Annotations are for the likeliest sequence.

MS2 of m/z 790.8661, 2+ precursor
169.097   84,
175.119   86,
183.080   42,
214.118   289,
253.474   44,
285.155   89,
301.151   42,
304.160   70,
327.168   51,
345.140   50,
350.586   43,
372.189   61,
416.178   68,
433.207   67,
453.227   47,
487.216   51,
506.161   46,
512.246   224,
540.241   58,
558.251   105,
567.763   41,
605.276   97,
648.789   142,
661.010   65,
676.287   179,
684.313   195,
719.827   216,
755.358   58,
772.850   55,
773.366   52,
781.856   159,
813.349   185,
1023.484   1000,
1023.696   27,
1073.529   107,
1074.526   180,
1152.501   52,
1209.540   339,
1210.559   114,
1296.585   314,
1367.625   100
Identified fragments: 175.119 y1; 304.160 y2; 433.207 y3; 676.287 y5; 813.349 y6; 1023.484 y8; 512.246 y8 2+; 1209.540 y10; 605.276 y10 2+; 1296.585 y11; 648.789 y11 2+; 1367.625 y12; 684.313 y12 2+; 719.827 y13 2+; 755.358 y14 2+; 214.118 b3; 285.155 b4; 372.189 b5; 558.251 b7; 453.227 b10 2+; 416.178 y3-NH3; 567.763 y9-H2O 2+; 540.241 b7-H2O; 781.856 parent-H2O 2+; 301.151 int AAAS; 345.140 int ASGE
Hits:
1. AAAASGEPLHNEEER 99%
Modified residues: none
Formula: C64H101N21O26
Calculated monoisotopic mass: 1579.7227 Da
Share of listed intensity explained: 81%
Bonds covered: 11 of 14
Neutral mass: 1579.718 Da

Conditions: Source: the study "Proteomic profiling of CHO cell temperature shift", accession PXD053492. The analysed material came from Cricetulus griseus. The sample: strain: CHO-K1 (monoclonal antibody producing); material: cells; medium: SFM-II; treatment: 37 °C (no shift). Proteins were subjected to digestion with trypsin. Measured on Orbitrap Eclipse (HCD).